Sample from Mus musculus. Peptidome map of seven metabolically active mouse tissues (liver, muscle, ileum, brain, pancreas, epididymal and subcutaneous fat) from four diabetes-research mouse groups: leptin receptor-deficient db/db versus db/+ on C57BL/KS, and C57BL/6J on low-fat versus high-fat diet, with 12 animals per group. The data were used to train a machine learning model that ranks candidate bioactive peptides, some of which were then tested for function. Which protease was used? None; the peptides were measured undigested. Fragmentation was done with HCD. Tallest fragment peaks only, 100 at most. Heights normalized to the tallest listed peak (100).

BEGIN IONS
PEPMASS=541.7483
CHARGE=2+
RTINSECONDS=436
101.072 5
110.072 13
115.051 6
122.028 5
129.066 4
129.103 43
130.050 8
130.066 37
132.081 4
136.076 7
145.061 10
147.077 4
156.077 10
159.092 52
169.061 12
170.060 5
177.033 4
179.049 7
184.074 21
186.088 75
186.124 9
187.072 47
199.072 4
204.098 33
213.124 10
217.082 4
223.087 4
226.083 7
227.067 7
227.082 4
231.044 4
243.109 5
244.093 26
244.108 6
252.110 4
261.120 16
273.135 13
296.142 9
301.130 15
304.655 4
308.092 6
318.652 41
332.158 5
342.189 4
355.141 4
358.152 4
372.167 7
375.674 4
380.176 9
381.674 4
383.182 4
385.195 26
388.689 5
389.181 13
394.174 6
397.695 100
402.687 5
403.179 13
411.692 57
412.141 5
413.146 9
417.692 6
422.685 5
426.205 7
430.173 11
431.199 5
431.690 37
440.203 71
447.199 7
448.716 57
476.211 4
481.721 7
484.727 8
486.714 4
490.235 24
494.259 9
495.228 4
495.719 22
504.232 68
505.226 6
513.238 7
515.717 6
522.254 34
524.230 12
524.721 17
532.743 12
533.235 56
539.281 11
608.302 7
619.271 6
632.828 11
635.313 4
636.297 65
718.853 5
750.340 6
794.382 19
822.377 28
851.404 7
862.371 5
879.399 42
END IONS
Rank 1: GGGGRHNWGQG, probability 99%
Theoretical neutral mass: 1081.4802 Da | Bonds covered: 8 of 10 | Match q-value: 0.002 | Source protein: Derlin-1 (Derl1, Q99J56) | Organism: Mus musculus | Precursor neutral mass: 1081.482 Da
Peak identities: y2 at 204.098 | y3 at 261.120 | y4 at 447.199 | y9^2+ at 484.727 | y10^2+ at 513.238 | b2 at 115.051 | b5 at 385.195 | b6 at 522.254 | b7 at 636.297 | b7^2+ at 318.652 | b8 at 822.377 | b8^2+ at 411.692 | b9 at 879.399 | b9^2+ at 440.203 | b10^2+ at 504.232 | y2-H2O at 186.088 | y2-NH3 at 187.072 | y3-H2O at 243.109 | y3-NH3 at 244.093 | y4-NH3 at 430.173 | y9-NH3^2+ at 476.211 | b6-NH3 at 505.226 | b7-NH3 at 619.271 | b8-H2O^2+ at 402.687 | b8-NH3^2+ at 403.179 | b9-NH3 at 862.371 | b9-H2O^2+ at 431.199 | b9-NH3^2+ at 431.690 | b10-H2O^2+ at 495.228 | b10-NH3^2+ at 495.719 | a6 at 494.259 | a7 at 608.302 | a8 at 794.382 | a9 at 851.404 | parent-H2O^2+ at 532.743 | parent-NH3^2+ at 533.235 | int. WG at 244.108 | int. HN at 252.110 | int. NW-CO at 273.135 | int. NW at 301.130 | int. NWG at 358.152 | int. WGQ at 372.167 | immonium Q at 101.072 | immonium H at 110.072 | immonium W at 159.092